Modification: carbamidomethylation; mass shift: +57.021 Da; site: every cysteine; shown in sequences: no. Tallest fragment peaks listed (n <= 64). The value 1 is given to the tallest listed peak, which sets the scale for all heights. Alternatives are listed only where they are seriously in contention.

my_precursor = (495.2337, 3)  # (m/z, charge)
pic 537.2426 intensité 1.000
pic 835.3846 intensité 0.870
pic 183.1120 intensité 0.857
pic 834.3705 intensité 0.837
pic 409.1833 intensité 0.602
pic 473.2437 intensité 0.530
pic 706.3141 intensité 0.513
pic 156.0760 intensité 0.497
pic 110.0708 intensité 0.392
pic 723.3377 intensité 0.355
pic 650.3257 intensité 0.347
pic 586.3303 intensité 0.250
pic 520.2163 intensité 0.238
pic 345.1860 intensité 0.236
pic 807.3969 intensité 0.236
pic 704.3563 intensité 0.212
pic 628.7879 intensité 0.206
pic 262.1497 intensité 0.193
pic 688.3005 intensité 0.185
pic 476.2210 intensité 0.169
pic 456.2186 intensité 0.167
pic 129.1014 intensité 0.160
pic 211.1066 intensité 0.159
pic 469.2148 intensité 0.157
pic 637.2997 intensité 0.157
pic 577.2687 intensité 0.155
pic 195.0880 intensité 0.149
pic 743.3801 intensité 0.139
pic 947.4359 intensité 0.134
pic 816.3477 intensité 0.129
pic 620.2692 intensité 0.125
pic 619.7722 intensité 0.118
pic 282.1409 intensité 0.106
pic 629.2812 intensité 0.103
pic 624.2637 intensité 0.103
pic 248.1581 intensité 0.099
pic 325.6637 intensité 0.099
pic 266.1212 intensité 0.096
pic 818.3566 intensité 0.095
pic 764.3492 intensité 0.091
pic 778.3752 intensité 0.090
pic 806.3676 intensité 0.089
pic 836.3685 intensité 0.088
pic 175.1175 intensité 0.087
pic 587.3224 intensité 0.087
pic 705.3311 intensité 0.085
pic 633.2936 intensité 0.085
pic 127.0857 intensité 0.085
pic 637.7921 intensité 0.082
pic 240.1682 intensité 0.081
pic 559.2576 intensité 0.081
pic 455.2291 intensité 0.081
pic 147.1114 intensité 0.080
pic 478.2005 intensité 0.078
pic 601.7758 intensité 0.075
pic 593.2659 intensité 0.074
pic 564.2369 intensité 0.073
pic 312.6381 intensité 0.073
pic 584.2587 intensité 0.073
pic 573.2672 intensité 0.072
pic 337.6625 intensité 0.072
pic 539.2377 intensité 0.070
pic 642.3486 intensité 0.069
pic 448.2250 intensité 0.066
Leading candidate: (pyro)-EVAGHTEQLQM(ox)SR
Estimated probability: 70%
Other contenders: anything else - 30%
Assignments: 110.0708 = imm. H, 175.1175 = y1, 183.1120 = a2, 195.0880 = internal GH, 211.1066 = b2, 262.1497 = y2, 266.1212 = internal AGH, 282.1409 = b3, 325.6637 = y5++, 345.1860 = y3-CH4SO, 409.1833 = y3, 448.2250 = a5, 473.2437 = y4-CH4SO, 476.2210 = b5, 520.2163 = y4-NH3, 537.2426 = y4, 559.2576 = b6-H2O, 573.2672 = y9++, 577.2687 = b6, 586.3303 = y5-CH4SO, 593.2659 = y10-NH3++, 601.7758 = y10++, 628.7879 = y11-NH3++, 633.2936 = y5-NH3, 637.2997 = y11++, 650.3257 = y5, 688.3005 = b7-H2O, 706.3141 = b7, 778.3752 = y6, 806.3676 = a8, 816.3477 = b8-H2O, 834.3705 = b8, 947.4359 = b9

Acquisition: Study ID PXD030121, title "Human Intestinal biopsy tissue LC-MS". Material from Homo sapiens was analysed. Conditions of this sample: material: colon biopsy tissue; clinical group: severe ulcerative colitis; treatment: none (no infliximab history). The digest was prepared with trypsin. Note that the data were acquired on Orbitrap Exploris 480 with HCD fragmentation.